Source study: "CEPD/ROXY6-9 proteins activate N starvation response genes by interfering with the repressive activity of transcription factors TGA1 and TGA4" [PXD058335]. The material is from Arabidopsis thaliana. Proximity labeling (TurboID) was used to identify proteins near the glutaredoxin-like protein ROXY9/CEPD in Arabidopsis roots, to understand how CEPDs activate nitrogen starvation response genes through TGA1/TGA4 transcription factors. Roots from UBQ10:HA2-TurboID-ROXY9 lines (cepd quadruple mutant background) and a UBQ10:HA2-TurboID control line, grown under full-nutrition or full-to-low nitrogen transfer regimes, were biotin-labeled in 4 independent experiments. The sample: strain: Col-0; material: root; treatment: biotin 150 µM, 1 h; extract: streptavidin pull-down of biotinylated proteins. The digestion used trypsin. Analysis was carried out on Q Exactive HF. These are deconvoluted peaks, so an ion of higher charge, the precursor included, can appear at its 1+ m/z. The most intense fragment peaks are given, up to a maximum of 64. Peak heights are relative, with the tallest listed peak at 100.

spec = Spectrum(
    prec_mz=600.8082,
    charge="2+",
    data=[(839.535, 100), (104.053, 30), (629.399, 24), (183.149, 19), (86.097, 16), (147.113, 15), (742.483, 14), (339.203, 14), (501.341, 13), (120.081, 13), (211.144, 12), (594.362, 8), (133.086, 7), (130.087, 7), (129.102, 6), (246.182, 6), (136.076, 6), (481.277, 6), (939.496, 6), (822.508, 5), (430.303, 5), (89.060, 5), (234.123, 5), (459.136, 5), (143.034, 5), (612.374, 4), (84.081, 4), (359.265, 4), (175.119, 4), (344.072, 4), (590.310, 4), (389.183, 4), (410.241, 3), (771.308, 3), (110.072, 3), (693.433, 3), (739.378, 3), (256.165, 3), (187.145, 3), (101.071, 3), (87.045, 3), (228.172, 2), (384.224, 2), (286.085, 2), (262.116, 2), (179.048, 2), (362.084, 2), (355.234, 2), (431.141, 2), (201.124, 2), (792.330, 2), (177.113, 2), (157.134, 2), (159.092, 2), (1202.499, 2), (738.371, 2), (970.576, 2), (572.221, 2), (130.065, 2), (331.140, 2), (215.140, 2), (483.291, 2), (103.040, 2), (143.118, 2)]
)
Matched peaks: 84.08 (Imm-K-NH3), 86.10 (Imm-L/I), 101.07 (Imm-Q), 104.05 (Imm-M), 129.10 (y1-H2O), 130.09 (y1-NH3), 147.11 (y1), 183.15 (internal-PL-CO), 211.14 (internal-PL), 228.17 (y2-H2O), 246.18 (y2), 256.17 (internal-AAL), 339.20 (internal-PLQ), 344.07 (b3-H2O), 355.23 (internal-AALV), 359.27 (y3), 362.08 (b3), 384.22 (internal-LQAA), 410.24 (internal-PLQA), 430.30 (y4), 431.14 (a4), 459.14 (b4), 481.28 (internal-PLQAA), 501.34 (y5), 572.22 (b5), 594.36 (internal-PLQAAL), 612.37 (y6-NH3), 629.40 (y6), 742.48 (y7), 822.51 (y8-NH3), 839.54 (y8), 970.58 (y9)
Candidate sequences: {"C[Pyro-carbamidomethyl]SMPLQAALVK": "75%"}